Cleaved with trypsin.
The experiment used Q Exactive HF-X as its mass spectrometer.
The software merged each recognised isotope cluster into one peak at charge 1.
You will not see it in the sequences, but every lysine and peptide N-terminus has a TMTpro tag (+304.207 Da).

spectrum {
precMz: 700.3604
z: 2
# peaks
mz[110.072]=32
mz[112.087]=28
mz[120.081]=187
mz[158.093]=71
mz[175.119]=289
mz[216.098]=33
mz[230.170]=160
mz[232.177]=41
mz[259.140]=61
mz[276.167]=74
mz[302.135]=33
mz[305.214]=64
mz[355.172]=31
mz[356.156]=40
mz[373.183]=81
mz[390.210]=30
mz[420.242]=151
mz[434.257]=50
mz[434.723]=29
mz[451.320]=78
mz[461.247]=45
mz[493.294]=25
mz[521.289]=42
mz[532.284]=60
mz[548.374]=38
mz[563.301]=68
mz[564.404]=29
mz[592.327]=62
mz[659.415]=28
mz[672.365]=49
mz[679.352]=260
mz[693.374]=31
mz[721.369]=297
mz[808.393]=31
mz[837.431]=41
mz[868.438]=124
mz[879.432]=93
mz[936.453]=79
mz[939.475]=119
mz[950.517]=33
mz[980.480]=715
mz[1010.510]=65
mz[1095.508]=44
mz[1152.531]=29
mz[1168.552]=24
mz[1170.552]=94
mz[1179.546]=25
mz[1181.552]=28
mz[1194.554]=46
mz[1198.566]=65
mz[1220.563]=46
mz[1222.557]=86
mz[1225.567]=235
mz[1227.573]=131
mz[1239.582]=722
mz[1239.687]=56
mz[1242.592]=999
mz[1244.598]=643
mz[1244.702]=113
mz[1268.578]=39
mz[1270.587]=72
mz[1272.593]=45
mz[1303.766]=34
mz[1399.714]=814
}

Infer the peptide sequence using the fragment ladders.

Precursor neutral mass is 1398.706 Da (m/z 700.3604, charge state 2+).

y series, C-terminal residue first, counted from water plus a proton (19.018):
y1 175.119: +156.101 = R
y2 276.167: +101.048 = T
y3 390.210: +114.043 = N
y4 461.247: +71.037 = A
y5 532.284: +71.037 = A
y6 679.352: +147.068 = F
y7 808.393: +129.041 = E
y8 879.432: +71.039 = A
y9 980.480: +101.048 = T
Taking the last y ion from MH+ leaves 419.23 = D with the terminal +304.21

Here is the b series, read from the N-terminus and starting from a proton (1.007):
b1 420.242: +419.235 = D with the terminal +304.21
b2 521.289: +101.047 = T
b3 592.327: +71.038 = A
b4 721.369: +129.042 = E
b5 868.438: +147.069 = F
b6 939.475: +71.037 = A
b7 1010.510: +71.035 = A
Going from the last b ion to the whole peptide (MH+ minus water): 371.19 = a gap of unknown composition

DTAEFAANTR matches; calculated mass 1398.706 Da.

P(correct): 99%
Peak labels: {"imm(R-NH3)": 112.087, "imm(F)": 120.081, "y1-NH3": 158.093, "y1": 175.119, "y2-NH3": 259.140, "y2": 276.167, "TAE internal": 302.135, "intact tag": 305.214, "y3-NH3": 373.183, "y3": 390.210, "b1": 420.242, "y4": 461.247, "a2": 493.294, "b2": 521.289, "y5": 532.284, "b3": 592.327, "y6": 679.352, "a4": 693.374, "b4": 721.369, "y7": 808.393, "b5": 868.438, "y8": 879.432, "b6": 939.475, "y9": 980.480, "b7": 1010.510, "prec": 1399.714}